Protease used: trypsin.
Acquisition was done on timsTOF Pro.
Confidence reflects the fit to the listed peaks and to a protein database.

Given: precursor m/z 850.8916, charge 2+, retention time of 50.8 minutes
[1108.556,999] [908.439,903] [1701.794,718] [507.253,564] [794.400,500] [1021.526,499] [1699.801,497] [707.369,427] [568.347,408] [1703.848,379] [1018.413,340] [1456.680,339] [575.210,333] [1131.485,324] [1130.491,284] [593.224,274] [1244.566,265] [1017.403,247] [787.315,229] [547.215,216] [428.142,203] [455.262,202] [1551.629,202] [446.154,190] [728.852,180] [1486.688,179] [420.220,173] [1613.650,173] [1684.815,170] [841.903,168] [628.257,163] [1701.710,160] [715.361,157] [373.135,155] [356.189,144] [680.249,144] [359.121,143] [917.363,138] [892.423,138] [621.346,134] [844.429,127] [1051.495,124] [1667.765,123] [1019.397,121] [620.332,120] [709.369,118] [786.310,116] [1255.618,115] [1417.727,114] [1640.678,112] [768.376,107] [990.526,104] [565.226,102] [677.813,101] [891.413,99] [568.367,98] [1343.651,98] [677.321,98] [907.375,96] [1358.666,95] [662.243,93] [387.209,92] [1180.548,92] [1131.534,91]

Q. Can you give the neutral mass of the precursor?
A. In daltons, 1699.769, from (m/z − 1.00728) × 2.

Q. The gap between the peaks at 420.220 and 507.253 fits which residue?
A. Gap of 87.033 observed, consistent with residue mass 87.032 for serine (S).

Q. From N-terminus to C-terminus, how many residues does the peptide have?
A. Residue count: 16.

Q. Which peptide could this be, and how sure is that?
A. DENSFSLNSSISSSAR (0.99)

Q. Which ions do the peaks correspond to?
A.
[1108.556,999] [y11] [908.439,903] [y9] [1701.794,718] [unassigned] [507.253,564] [y5] [794.400,500] [y8] [1021.526,499] [y10] [1699.801,497] [unassigned] [707.369,427] [y7] [568.347,408] [unassigned] [1703.848,379] [unassigned] [1018.413,340] [unassigned] [1456.680,339] [y14] [575.210,333] [b5-H2O] [1131.485,324] [unassigned] [1130.491,284] [unassigned] [593.224,274] [b5] [1244.566,265] [unassigned] [1017.403,247] [unassigned] [787.315,229] [unassigned] [547.215,216] [unassigned] [428.142,203] [b4-H2O] [455.262,202] [unassigned] [1551.629,202] [unassigned] [446.154,190] [b4] [728.852,180] [y14(2+)] [1486.688,179] [unassigned] [420.220,173] [y4] [1613.650,173] [unassigned] [1684.815,170] [unassigned] [841.903,168] [unassigned] [628.257,163] [unassigned] [1701.710,160] [unassigned] [715.361,157] [unassigned] [373.135,155] [unassigned] [356.189,144] [unassigned] [680.249,144] [b6] [359.121,143] [b3] [917.363,138] [unassigned] [892.423,138] [unassigned] [621.346,134] [unassigned] [844.429,127] [unassigned] [1051.495,124] [unassigned] [1667.765,123] [unassigned] [1019.397,121] [unassigned] [620.332,120] [y6] [709.369,118] [unassigned] [786.310,116] [unassigned] [1255.618,115] [y12] [1417.727,114] [unassigned] [1640.678,112] [unassigned] [768.376,107] [unassigned] [990.526,104] [unassigned] [565.226,102] [a5] [677.813,101] [unassigned] [891.413,99] [y9-NH3] [568.367,98] [unassigned] [1343.651,98] [unassigned] [677.321,98] [unassigned] [907.375,96] [b8] [1358.666,95] [unassigned] [662.243,93] [b6-H2O] [387.209,92] [unassigned] [1180.548,92] [unassigned] [1131.534,91] [unassigned]

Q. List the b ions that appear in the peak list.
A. b3, b4, b5, b6 and b8.

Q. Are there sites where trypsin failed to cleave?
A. Zero.

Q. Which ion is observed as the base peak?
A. That peak, m/z 1108.556, is y11: the last 11 residues (SLNSSISSSAR), charge 1+.

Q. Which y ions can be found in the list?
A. y4, y5, y6, y7, y8, y9, y10, y11, y12 and y14.